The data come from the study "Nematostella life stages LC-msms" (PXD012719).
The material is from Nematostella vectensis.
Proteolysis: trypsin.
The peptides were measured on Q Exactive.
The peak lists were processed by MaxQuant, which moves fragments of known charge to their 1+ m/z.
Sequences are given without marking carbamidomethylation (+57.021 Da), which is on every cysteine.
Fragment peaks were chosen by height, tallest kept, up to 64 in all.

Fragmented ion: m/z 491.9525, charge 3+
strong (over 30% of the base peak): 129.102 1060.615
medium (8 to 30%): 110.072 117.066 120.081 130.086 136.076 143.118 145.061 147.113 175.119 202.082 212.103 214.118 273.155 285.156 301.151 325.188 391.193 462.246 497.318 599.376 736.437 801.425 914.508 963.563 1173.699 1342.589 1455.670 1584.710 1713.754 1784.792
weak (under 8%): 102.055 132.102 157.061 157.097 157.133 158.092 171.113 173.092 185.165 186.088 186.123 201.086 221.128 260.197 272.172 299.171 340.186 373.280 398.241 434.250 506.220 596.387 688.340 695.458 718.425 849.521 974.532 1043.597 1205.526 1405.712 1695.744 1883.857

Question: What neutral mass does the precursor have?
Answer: It is 1472.836 Da, since (m/z − 1.00728) × 3 gives that value.

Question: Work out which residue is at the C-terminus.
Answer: K, lysine.

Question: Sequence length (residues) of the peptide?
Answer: A total of 14 residues.

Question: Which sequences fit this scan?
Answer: SGGVLPNIHPELLK [99%]

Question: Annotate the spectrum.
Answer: 147.113 y1 | 260.197 y2 | 373.280 y3 | 599.376 y5 | 736.437 y6 | 849.521 y7 | 963.563 y8 | 1060.615 y9 | 1173.699 y10 | 145.061 b2 | 202.082 b3 | 301.151 b4 | 129.102 y1-H2O | 130.086 y1-NH3 | 718.425 y6-H2O | 1043.597 y9-NH3 | 117.066 a2 | 273.155 a4 | 157.097 int(GV) | 212.103 int(PN) | 214.118 int(GGV) | 325.188 int(LPN) | 340.186 int(PEL) | 462.246 int(PNIH) | 688.340 int(PNIHPE) | 102.055 imm(E) | 110.072 imm(H)